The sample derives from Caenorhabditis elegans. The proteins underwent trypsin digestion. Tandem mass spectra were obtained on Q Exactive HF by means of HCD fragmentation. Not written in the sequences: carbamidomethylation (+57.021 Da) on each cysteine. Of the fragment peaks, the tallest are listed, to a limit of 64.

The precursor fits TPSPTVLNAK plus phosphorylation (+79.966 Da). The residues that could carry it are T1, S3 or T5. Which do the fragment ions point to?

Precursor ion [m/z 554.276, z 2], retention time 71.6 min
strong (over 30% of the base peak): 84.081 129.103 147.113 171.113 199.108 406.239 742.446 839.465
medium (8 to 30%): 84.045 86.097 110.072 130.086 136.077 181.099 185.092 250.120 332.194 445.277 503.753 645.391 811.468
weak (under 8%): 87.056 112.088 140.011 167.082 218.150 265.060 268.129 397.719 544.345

It is on S3, making the peptide TPS[Phospho]PTVLNAK. A modification at S3 accounts for b2 at 199.108 and y9++ at 503.753, whereas one at T1 does not. Take y6 at 645.391 and y7 at 742.446: this evidence fits S3 and not T5.

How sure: firm, 99%
Assigned peaks: {"y8-H3PO4++": 406.239, "b2": 199.108, "y7": 742.446, "immonium K-NH3": 84.081, "y1-H2O": 129.103, "y1": 147.113, "a2": 171.113, "y3": 332.194, "immonium L/I": 86.097, "y4": 445.277, "y8-H3PO4": 811.468, "y9++": 503.753, "y1-NH3": 130.086, "b2-H2O": 181.099, "y6": 645.391, "int. PS[Phospho]": 265.060, "y2": 218.150, "b3-H3PO4": 268.129, "immonium N": 87.056, "y5": 544.345}